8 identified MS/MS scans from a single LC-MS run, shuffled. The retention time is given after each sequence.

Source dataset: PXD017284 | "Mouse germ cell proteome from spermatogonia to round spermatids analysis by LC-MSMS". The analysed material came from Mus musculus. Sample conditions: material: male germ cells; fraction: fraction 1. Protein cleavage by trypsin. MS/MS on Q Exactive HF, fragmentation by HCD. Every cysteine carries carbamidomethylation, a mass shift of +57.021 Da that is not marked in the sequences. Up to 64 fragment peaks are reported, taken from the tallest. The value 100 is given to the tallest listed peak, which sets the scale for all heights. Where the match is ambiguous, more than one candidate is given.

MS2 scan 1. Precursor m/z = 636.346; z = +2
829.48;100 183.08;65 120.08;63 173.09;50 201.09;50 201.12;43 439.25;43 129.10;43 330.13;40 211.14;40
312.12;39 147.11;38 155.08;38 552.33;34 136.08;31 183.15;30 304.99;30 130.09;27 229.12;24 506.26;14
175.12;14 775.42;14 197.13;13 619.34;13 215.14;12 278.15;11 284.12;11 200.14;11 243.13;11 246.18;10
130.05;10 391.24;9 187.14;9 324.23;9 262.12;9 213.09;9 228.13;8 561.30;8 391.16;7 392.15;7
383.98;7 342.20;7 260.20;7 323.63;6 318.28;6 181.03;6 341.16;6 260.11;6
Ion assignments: [(147.11, "y1"), (278.15, "y2"), (391.24, "y3"), (506.26, "y4"), (619.34, "y5"), (829.48, "y7"), (201.09, "b2"), (330.13, "b3"), (129.10, "y1-H2O"), (130.09, "y1-NH3"), (183.08, "b2-H2O"), (312.12, "b3-H2O"), (173.09, "a2"), (183.15, "int LP-CO"), (201.12, "int ID-CO"), (211.14, "int LP"), (215.14, "int EL-CO"), (229.12, "int ID"), (243.13, "int EL"), (324.23, "int LPL"), (439.25, "int PLID"), (552.33, "int PLIDL")]
Top candidate: EAELPLIDLMK [very strong]
Recorded at 81.0 min

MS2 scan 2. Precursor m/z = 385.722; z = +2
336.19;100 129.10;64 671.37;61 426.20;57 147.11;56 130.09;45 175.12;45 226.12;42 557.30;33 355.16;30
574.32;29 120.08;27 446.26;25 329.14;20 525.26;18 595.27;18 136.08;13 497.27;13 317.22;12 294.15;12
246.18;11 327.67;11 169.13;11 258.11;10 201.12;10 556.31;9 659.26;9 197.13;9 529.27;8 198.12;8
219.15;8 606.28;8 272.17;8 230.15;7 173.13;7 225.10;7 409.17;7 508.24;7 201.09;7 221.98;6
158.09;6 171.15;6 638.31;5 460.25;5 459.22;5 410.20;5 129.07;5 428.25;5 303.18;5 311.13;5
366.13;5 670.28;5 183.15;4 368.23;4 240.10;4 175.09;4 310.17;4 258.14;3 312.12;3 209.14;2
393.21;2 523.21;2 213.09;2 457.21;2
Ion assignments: [(147.11, "y1"), (246.18, "y2"), (317.22, "y3"), (446.26, "y4"), (574.32, "y5"), (671.37, "y6"), (336.19, "y6++"), (197.13, "b2"), (525.26, "b5"), (129.10, "y1-H2O"), (130.09, "y1-NH3"), (428.25, "y4-H2O"), (556.31, "y5-H2O"), (557.30, "y5-NH3"), (327.67, "y6-NH3++"), (508.24, "b5-NH3"), (169.13, "a2"), (497.27, "a5"), (198.12, "int PQ-CO"), (201.09, "int EA"), (226.12, "int PQ"), (240.10, "int QE-H2O"), (258.11, "int QE"), (311.13, "int QEA-H2O"), (329.14, "int QEA"), (355.16, "int PQE"), (426.20, "int PQEA")]
Top candidate: VPQEAVK [very strong]
Recorded at 14.3 min

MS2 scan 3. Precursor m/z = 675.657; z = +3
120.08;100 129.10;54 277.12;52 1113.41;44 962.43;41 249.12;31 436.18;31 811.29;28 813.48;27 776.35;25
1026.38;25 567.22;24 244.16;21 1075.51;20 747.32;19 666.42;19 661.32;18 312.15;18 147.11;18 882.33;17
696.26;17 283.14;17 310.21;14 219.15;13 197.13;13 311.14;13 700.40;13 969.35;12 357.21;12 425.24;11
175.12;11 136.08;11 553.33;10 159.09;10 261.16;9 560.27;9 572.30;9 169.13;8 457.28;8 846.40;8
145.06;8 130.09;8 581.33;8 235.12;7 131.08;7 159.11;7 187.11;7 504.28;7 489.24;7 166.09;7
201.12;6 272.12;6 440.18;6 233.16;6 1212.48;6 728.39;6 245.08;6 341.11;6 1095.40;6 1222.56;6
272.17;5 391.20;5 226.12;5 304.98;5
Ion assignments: [(147.11, "y1"), (436.18, "y3"), (567.22, "y4"), (696.26, "y5"), (811.29, "y6"), (882.33, "y7"), (969.35, "y8"), (1026.38, "y9"), (1113.41, "y10"), (1212.48, "y11"), (357.21, "b3"), (553.33, "b5"), (666.42, "b6"), (813.48, "b7"), (129.10, "y1-H2O"), (130.09, "y1-NH3"), (1095.40, "y10-H2O"), (310.21, "int PVL"), (312.15, "int DPV"), (391.20, "int FVSG"), (425.24, "int DPVL"), (457.28, "int PVLF"), (120.08, "imm F")]
Top candidate: IKDPVLFVSGSADEMCEK [very strong]
Probably mixed in: FEIWDTAGQER (2+, m/z 676.31): y1 175.12, b2 277.12, y4 489.24, y5 560.27, y6 661.32, y7 776.35, y8 962.43, y9 1075.51
Recorded at 60.4 min

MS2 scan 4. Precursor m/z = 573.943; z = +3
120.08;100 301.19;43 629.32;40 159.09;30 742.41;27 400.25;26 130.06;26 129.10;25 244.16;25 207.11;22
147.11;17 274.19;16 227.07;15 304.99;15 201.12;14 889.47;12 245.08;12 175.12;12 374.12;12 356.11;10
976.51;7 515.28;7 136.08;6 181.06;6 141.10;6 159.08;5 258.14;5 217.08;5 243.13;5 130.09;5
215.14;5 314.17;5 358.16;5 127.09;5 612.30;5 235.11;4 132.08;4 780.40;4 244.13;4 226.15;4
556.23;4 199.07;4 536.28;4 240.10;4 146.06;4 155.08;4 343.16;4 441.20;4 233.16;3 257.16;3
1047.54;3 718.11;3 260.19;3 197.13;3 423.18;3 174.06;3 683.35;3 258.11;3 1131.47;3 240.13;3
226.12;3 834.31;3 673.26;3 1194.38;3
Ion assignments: [(147.11, "y1"), (244.16, "y2"), (301.19, "y3"), (400.25, "y4"), (515.28, "y5"), (258.14, "y5++"), (629.32, "y6"), (742.41, "y7"), (889.47, "y8"), (976.51, "y9"), (1047.54, "y10"), (245.08, "b2"), (374.12, "b3"), (129.10, "y1-H2O"), (130.09, "y1-NH3"), (226.15, "y2-H2O"), (612.30, "y6-NH3"), (227.07, "b2-H2O"), (356.11, "b3-H2O"), (217.08, "a2"), (127.09, "int GP-CO"), (155.08, "int GP"), (159.08, "int AS"), (207.11, "int SF-CO"), (215.14, "int EL-CO"), (235.11, "int SF"), (243.13, "int EL"), (343.16, "int LND"), (358.16, "int DEL"), (120.08, "imm F"), (159.09, "imm W")]
Top candidate: EDELWASFLNDVGPK [very strong]
Recorded at 83.7 min

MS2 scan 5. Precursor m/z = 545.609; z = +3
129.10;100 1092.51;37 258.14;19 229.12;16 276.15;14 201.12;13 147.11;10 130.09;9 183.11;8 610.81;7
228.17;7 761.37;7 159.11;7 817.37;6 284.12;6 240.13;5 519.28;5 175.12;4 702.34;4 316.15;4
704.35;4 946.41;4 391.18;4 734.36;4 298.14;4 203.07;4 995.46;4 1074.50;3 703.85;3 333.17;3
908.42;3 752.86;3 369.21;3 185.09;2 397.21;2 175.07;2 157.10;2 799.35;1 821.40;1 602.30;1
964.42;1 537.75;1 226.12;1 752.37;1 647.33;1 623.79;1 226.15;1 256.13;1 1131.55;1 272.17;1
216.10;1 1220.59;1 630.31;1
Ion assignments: [(147.11, "y1"), (276.15, "y2"), (391.18, "y3"), (519.28, "y4"), (647.33, "y5"), (734.36, "y6"), (821.40, "y7"), (908.42, "y8"), (995.46, "y9"), (1092.51, "y10"), (1220.59, "y11"), (610.81, "y11++"), (703.85, "y13++"), (761.37, "y14++"), (229.12, "b2"), (316.15, "b3"), (129.10, "y1-H2O"), (130.09, "y1-NH3"), (258.14, "y2-H2O"), (630.31, "y5-NH3"), (1074.50, "y10-H2O"), (537.75, "y10-H2O++"), (602.30, "y11-NH3++"), (752.37, "y14-H2O++"), (752.86, "y14-NH3++"), (298.14, "b3-H2O"), (397.21, "b4-H2O"), (201.12, "a2"), (157.10, "int PS-CO"), (175.07, "int SS"), (185.09, "int PS"), (203.07, "int DS"), (216.10, "int SQ"), (226.15, "int KP"), (228.17, "int VK"), (704.35, "y13++ iso1")]
Top candidate: IDSVKPSSSSQKDEK [very strong]
Recorded at 12.7 min

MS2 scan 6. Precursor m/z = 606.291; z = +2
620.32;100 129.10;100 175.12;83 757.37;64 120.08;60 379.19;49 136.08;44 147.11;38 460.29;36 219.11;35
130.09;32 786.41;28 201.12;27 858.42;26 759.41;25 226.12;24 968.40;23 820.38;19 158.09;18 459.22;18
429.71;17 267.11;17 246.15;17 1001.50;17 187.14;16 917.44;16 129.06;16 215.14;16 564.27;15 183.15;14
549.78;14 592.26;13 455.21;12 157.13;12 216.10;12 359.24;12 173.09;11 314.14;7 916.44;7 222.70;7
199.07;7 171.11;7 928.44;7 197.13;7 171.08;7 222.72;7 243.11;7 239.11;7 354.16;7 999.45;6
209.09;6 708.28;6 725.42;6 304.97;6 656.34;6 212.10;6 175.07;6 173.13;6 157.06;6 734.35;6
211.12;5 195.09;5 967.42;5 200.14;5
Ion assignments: [(175.12, "y1"), (246.15, "y2"), (359.24, "y3"), (460.29, "y4"), (620.32, "y5"), (757.37, "y6"), (379.19, "y6++"), (858.42, "y7"), (429.71, "y7++"), (354.16, "b3"), (455.21, "b4"), (592.26, "b5"), (158.09, "y1-NH3"), (564.27, "a5")]
Top candidate: [-17.0265]-QELTHCTLAR [very strong]
Recorded at 34.5 min

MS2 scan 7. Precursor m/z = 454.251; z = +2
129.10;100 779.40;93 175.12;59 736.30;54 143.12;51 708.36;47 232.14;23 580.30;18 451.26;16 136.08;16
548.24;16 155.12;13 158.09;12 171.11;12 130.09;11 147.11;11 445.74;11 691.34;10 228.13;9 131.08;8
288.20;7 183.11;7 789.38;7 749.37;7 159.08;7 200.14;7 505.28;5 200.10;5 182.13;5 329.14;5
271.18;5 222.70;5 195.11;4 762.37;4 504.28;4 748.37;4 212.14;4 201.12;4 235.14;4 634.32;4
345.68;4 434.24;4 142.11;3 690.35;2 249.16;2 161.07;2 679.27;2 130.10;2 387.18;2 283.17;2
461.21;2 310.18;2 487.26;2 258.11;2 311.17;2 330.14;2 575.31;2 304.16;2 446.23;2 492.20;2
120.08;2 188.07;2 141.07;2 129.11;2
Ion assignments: [(175.12, "y1"), (288.20, "y2"), (451.26, "y3"), (580.30, "y4"), (708.36, "y5"), (779.40, "y6"), (200.14, "b2"), (158.09, "y1-NH3"), (271.18, "y2-NH3"), (434.24, "y3-NH3"), (690.35, "y5-H2O"), (691.34, "y5-NH3"), (345.68, "y5-H2O++"), (762.37, "y6-NH3"), (182.13, "b2-H2O"), (183.11, "b2-NH3"), (310.18, "b3-H2O"), (311.17, "b3-NH3"), (445.74, "p-NH3++"), (200.10, "int AQ"), (329.14, "int AQE"), (129.11, "imm R"), (136.08, "imm Y")]
Top candidate: KAQEYIR [very strong]
Recorded at 14.5 min

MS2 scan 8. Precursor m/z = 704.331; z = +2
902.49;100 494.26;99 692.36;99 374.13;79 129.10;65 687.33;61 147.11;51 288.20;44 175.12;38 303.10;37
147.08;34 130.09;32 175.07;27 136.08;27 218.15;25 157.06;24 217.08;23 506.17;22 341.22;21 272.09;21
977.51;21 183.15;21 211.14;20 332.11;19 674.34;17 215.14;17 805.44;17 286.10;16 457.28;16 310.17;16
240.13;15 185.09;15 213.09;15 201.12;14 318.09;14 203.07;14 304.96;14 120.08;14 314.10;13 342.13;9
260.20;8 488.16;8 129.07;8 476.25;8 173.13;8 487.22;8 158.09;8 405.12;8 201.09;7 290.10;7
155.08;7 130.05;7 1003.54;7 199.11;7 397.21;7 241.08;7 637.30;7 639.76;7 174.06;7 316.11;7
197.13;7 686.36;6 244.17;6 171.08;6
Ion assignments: [(147.11, "y1"), (310.17, "y2"), (494.26, "y4"), (692.36, "y6"), (805.44, "y7"), (902.49, "y8"), (1003.54, "y9"), (175.07, "b2"), (290.10, "b3"), (405.12, "b4"), (506.17, "b5"), (129.10, "y1-H2O"), (130.09, "y1-NH3"), (476.25, "y4-H2O"), (674.34, "y6-H2O"), (157.06, "b2-H2O"), (272.09, "b3-H2O"), (488.16, "b5-H2O"), (147.08, "a2"), (183.15, "int PL-CO"), (185.09, "int PS"), (199.11, "int TP"), (203.07, "int SD"), (211.14, "int PL"), (217.08, "int DT"), (314.10, "int DDT-H2O"), (318.09, "int SDD"), (332.11, "int DDT"), (136.08, "imm Y")]
Top candidate: SSDDTPLPTPSYK [very strong]
Recorded at 40.6 min